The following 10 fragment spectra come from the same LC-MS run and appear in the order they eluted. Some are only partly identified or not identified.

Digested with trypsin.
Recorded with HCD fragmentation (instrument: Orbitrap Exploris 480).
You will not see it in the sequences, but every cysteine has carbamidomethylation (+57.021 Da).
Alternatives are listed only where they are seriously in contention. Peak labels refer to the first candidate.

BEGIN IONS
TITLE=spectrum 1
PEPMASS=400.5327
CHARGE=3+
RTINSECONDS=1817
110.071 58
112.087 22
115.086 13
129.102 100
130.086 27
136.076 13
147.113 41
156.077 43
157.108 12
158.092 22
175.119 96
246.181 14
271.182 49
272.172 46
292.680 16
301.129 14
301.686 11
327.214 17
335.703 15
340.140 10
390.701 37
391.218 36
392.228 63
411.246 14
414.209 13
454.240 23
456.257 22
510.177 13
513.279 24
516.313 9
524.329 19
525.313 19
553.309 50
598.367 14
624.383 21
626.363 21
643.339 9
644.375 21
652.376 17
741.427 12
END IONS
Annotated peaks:
- y1+ +R, 175.119
- y1-H2O+, 157.108
- y1-NH3+, 158.092
- imm H, 110.071
- imm R-NH3, 112.087
Match: KPSSEVEMHR (confidence 60%); RM(ox)DKNASSFK (confidence 5%)

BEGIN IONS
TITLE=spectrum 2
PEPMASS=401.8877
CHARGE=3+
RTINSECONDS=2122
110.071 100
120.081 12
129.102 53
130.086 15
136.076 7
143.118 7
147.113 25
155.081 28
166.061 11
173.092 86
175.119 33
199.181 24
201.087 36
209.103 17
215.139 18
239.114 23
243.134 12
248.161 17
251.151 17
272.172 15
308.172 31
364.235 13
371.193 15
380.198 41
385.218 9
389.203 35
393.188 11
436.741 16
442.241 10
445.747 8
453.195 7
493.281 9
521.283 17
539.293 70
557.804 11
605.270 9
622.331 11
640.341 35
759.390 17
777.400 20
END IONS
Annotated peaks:
- y1+ +K, 147.113
- y2+ +T, 248.161
- y3+ +H, 385.218
- y4+ +G, 442.241
- y5+ +P, 539.293
- y6+ +T, 640.341
- y7+ +H, 777.400
- y7++, 389.203
- y8++ +I, 445.747
- b2+ +AE, 201.087
- y1-H2O+, 129.102
- y1-NH3+, 130.086
- y5-H2O+, 521.283
- y6-H2O+, 622.331
- y7-H2O+, 759.390
- y7-H2O++, 380.198
- y8-H2O++, 436.741
- y9-H2O++, 493.281
- y10-H2O++, 557.804
- a2+, 173.092
- int PG, 155.081
- int EI-CO, 215.139
- int HT, 239.114
- int EI, 243.134
- int IH, 251.151
- int IIH, 364.235
- int HTPG, 393.188
- imm H, 110.071
Match: AEIIHTPGHTK (confidence 99%)
Bonds covered: 9 of 10
Residues whose order the peaks leave open: A1-E2

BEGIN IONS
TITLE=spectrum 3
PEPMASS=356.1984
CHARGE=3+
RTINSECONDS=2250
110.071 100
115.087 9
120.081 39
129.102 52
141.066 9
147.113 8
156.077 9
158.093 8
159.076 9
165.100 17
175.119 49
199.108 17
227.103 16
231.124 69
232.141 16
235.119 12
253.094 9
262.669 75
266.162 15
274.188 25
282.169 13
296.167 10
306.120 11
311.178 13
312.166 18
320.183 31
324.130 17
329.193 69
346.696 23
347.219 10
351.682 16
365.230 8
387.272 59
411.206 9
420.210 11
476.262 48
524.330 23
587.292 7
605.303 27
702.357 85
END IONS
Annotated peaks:
- y1+ +R, 175.119
- y2+ +G, 232.141
- y3+ +P, 329.193
- y3++, 165.100
- y4+ +F, 476.262
- y5+ +E, 605.303
- y6+ +P, 702.357
- y6++, 351.682
- y7++ +H, 420.210
- b3+ +VKH, 365.230
- b5++ +PE, 296.167
- y1-NH3+, 158.093
- y3-NH3+, 312.166
- y5-H2O+, 587.292
- y7-H2O++, 411.206
- b3-H2O+, 347.219
- int PE-CO, 199.108
- int PE, 227.103
- int HP, 235.119
- int KH, 266.162
- imm H, 110.071
- imm F, 120.081
Match: VKHPEFPGR (confidence 99%)
Bonds covered: 7 of 8
Residues whose order the peaks leave open: V1-K2

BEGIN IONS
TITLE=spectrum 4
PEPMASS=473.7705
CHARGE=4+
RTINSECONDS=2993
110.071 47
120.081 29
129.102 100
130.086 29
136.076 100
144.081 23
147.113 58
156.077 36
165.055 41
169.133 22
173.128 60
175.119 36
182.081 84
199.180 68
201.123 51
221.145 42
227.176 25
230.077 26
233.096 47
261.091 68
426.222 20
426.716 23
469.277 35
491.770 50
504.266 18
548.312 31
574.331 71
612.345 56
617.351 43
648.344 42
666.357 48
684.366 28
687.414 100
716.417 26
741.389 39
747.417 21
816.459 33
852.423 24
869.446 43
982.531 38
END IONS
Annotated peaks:
- y1+ +K, 147.113
- y6+, 612.345
- y7+ +E, 741.389
- y8+ +Q, 869.446
- y9+ +I, 982.531
- y9++, 491.770
- y10++ +I, 548.312
- b5+, 469.277
- b7+ +QS, 684.366
- y1-H2O+, 129.102
- y1-NH3+, 130.086
- y4-NH3++, 201.123
- y8-NH3+, 852.423
- y8-H2O++, 426.222
- y8-NH3++, 426.716
- b7-H2O+, 666.357
- imm H, 110.071
Match: SGKPVQSLIIQEHGGTLK (confidence 90%)
Bonds covered: 8 of 17
Residues whose order the peaks leave open: S1-V5, Q6-S7, H13-L17

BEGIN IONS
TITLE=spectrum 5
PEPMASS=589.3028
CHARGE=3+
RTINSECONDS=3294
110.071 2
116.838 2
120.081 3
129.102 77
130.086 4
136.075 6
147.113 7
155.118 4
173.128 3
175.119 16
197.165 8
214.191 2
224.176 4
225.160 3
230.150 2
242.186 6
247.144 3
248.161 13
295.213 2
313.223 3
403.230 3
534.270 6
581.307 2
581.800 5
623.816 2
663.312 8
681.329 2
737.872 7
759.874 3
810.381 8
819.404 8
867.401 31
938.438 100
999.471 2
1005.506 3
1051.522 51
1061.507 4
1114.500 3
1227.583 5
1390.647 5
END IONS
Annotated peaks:
- y1+ +K, 147.113
- y2+ +T, 248.161
- y10++, 623.816
- y11++ +D, 681.329
- y12++ +L, 737.872
- y13++ +Y, 819.404
- b12++, 759.874
- y1-H2O+, 129.102
- y1-NH3+, 130.086
- y2-H2O+, 230.150
- imm Y, 136.075
Match: KYLDELREEINDTK (confidence 90%)
Bonds covered: 6 of 13
Residues whose order the peaks leave open: E5-D12

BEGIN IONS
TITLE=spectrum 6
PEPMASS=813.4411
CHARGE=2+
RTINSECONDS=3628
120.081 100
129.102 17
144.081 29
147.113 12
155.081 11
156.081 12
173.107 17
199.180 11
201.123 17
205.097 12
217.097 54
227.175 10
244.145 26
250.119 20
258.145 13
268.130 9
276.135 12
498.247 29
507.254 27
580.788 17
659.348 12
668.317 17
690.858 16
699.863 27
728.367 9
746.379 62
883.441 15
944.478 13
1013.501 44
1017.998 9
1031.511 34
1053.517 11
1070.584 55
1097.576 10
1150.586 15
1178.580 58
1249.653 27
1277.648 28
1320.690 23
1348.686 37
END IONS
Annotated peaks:
- y10+, 1070.584
- b2+ +LL, 227.175
- b13-H2O+, 1320.690
- a2+, 199.180
Match: LLEEAPSSALTPELR (confidence 60%)

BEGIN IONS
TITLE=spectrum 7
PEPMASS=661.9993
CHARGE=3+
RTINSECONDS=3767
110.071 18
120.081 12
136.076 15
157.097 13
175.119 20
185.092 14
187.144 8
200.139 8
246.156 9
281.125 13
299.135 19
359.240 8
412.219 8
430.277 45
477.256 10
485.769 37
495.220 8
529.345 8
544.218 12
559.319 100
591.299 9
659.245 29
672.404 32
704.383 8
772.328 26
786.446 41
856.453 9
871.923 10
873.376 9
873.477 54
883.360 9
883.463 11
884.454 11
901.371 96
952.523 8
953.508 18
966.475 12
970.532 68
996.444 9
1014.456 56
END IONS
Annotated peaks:
- y1+ +R, 175.119
- y2+ +A, 246.156
- y3+ +I, 359.240
- y4+ +A, 430.277
- y5+ +E, 559.319
- y6+ +I, 672.404
- y7+ +N, 786.446
- y8+ +S, 873.477
- y9+ +P, 970.532
- y9++, 485.769
- b5+, 544.218
- b6+ +D, 659.245
- b7+ +L, 772.328
- b8+ +E, 901.371
- b9+ +L, 1014.456
- y8-NH3+, 856.453
- y9-H2O+, 952.523
- y9-NH3+, 953.508
- y9-NH3++, 477.256
- b8-H2O+, 883.360
- b9-H2O+, 996.444
- a8+, 873.376
- int PS-CO, 157.097
- int PS, 185.092
- int PSN-H2O, 281.125
- int PSN, 299.135
- int LPSN, 412.219
- int HDLE, 495.220
- imm H, 110.071
Match: STSMHDLELPSNIEAIAR (confidence 99%)
Bonds covered: 13 of 17
Residues whose order the peaks leave open: S1-H5

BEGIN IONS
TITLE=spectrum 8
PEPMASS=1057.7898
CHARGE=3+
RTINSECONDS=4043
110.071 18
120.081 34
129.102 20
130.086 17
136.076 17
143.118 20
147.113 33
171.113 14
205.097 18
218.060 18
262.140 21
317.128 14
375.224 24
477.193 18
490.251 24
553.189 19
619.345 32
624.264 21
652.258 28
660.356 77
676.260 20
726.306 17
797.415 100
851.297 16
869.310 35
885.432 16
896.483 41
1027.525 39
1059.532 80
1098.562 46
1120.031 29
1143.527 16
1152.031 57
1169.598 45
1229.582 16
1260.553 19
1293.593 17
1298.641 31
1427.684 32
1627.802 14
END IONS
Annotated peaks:
- y1+ +K, 147.113
- y2+ +D, 262.140
- y3+ +L, 375.224
- y4+ +D, 490.251
- y6+ +GL, 660.356
- y7+ +H, 797.415
- y8+ +V, 896.483
- y9+ +M, 1027.525
- y10+ +A, 1098.562
- y11+ +A, 1169.598
- y12+ +E, 1298.641
- y13+ +E, 1427.684
- y15+ +SL, 1627.802
- y21++, 1152.031
- y23++ +GC, 1260.553
- b2+ +FG, 205.097
- b5+ +MGC, 553.189
- b6+ +V, 652.258
- b8+ +GC, 869.310
- y1-H2O+, 129.102
- y1-NH3+, 130.086
- y21-CH4SO++, 1120.031
- y21-NH3++, 1143.527
- b8-H2O+, 851.297
- a6+, 624.264
- int GL-CO, 143.118
- int GL, 171.113
- int GC, 218.060
- int GCV, 317.128
- int PSSQM(ox)E, 676.260
- imm H, 110.071
- imm F, 120.081
Match: FGMGCVGCPSSQM(ox)ESLEEAAMVHGLDLDK (confidence 99%)
Bonds covered: 17 of 28
Residues whose order the peaks leave open: F1-G2, M3-C5, G7-C8, P9-E14, S15-L16, G24-L25

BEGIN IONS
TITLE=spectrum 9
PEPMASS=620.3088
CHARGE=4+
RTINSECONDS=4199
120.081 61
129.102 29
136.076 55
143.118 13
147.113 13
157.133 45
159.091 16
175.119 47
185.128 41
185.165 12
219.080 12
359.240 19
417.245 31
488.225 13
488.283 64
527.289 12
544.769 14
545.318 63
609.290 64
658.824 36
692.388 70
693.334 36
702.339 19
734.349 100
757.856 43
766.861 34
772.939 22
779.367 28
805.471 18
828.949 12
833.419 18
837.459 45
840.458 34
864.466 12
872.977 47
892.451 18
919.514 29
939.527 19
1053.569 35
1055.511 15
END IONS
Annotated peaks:
- y1+ +R, 175.119
- y3+ +LE, 417.245
- y4+ +A, 488.283
- y6+ +DM, 734.349
- y7+ +V, 833.419
- b9++, 544.769
- b10++ +E, 609.290
- b11++ +V, 658.824
- b12++ +S, 702.339
- b13++ +E, 766.861
- b12-H2O++, 693.334
- b13-H2O++, 757.856
- a2+, 219.080
Match: MDQIVHHNLEVSELVDMALER (confidence 99%)
Bonds covered: 10 of 20
Residues whose order the peaks leave open: M1-L9, D16-M17, L19-E20
Probable second peptide in the scan: LAETRPTAVNLFWALR, 3+, precursor 620.02. Ions: b2+ 185.128, y3+ 359.240, y4+ 545.318, y5+ 692.388, y6+ 805.471, b8+ 840.458, y7+ 919.514, b9+ 939.527, b10+ 1053.569

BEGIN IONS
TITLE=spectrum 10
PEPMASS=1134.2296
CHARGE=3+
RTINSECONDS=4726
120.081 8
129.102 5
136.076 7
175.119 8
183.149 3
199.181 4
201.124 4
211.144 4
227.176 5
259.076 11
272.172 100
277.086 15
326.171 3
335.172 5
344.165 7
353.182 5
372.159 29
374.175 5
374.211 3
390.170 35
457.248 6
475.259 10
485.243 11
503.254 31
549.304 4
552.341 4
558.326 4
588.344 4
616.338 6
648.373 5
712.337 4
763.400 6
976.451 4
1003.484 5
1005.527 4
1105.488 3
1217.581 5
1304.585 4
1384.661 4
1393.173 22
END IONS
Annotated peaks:
- y1+ +R, 175.119
- y2+ +P, 272.172
- y6+, 712.337
- y8+ +TY, 976.451
- y9+ +E, 1105.488
- y11+ +AQ, 1304.585
- y25++, 1393.173
- b2+ +EM(ox), 277.086
- b3+ +L, 390.170
- b4+ +L, 503.254
- b5+ +I, 616.338
- y25-NH3++, 1384.661
- b2-H2O+, 259.076
- b3-CH4SO+, 326.171
- b3-H2O+, 372.159
- b4-H2O+, 485.243
- b5-CH4SO+, 552.341
- a4+, 475.259
- a5+, 588.344
- int IP-CO, 183.149
- int LL-CO, 199.181
- int IP, 211.144
- int LL, 227.176
- int PGPT, 353.182
- int M(ox)LL, 374.211
- int PGPTPV, 549.304
- imm Y, 136.076
Match: EM(ox)LLIPGPTPVVDEIYEALAQETYSHTDPR (confidence 90%)
Bonds covered: 10 of 29
Residues whose order the peaks leave open: E1-M2, P6-L19, A20-Q21, T23-Y24, S25-D28